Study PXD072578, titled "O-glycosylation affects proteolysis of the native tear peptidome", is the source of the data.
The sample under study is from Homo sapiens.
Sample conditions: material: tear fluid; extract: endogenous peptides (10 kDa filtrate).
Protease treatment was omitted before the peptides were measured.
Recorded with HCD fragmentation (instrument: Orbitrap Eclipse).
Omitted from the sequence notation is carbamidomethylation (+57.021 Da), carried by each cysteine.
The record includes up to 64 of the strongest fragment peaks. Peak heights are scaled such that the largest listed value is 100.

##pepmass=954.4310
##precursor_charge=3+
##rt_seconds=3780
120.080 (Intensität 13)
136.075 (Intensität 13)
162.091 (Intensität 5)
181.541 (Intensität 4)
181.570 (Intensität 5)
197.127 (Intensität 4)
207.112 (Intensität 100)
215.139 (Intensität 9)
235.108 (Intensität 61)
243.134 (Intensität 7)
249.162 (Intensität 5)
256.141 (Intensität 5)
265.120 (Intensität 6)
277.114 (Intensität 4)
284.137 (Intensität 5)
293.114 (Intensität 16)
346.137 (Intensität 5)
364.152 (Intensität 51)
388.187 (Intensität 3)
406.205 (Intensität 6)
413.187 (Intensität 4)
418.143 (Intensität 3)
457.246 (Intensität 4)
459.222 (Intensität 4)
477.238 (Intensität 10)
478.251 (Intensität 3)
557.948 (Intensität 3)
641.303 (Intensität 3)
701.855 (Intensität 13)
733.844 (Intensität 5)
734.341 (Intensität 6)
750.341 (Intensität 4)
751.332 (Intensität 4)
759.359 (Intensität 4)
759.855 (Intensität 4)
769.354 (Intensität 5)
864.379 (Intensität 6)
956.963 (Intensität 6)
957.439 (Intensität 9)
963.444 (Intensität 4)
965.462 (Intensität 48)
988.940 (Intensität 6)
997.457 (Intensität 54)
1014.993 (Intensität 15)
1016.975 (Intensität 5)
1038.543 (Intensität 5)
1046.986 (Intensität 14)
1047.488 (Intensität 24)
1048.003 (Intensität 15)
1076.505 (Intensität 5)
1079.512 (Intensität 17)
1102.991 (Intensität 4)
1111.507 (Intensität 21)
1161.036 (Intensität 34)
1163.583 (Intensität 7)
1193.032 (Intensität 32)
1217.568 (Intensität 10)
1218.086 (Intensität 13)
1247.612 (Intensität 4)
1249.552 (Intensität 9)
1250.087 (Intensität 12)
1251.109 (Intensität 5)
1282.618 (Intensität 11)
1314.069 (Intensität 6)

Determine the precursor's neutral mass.
A neutral mass of 2860.271 Da follows from (m/z − 1.00728) × 3.

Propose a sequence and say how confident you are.
SFEIYEVPWEDRM[Oxidation]SLVNSRCQEA (secure, 99%)

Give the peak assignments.
864.38 = y7 | 963.44 = y8 | 1076.51 = y9 | 733.84 = y12^2 | 997.46 = y16^2 | 1046.99 = y17^2 | 1111.51 = y18^2 | 1193.03 = y19^2 | 1249.55 = y20^2 | 235.11 = b2 | 364.15 = b3 | 477.24 = b4 | 769.35 = b6 | 965.46 = b8 | 988.94 = y16-NH3^2 | 1014.99 = y17-CH4SO^2 | 1079.51 = y18-CH4SO^2 | 1102.99 = y18-NH3^2 | 1161.04 = y19-CH4SO^2 | 346.14 = b3-H2O | 459.22 = b4-H2O | 751.33 = b6-H2O | 1047.49 = b17-H2O^2 | 207.11 = a2 | 197.13 = VP internal | 215.14 = EI-CO internal | 243.13 = EI internal | 265.12 = YE-CO internal | 293.11 = YE internal | 413.19 = PWE internal | 418.14 = CQE internal | 120.08 = Imm-F | 136.08 = Imm-Y | 734.34 = y12^2 iso1

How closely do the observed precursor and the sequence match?
The computed m/z is 954.4338; the error is therefore -3.0 ppm.

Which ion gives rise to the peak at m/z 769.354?
The ion b6 accounts for m/z 769.354: the first 6 residues (SFEIYE), charge 1+.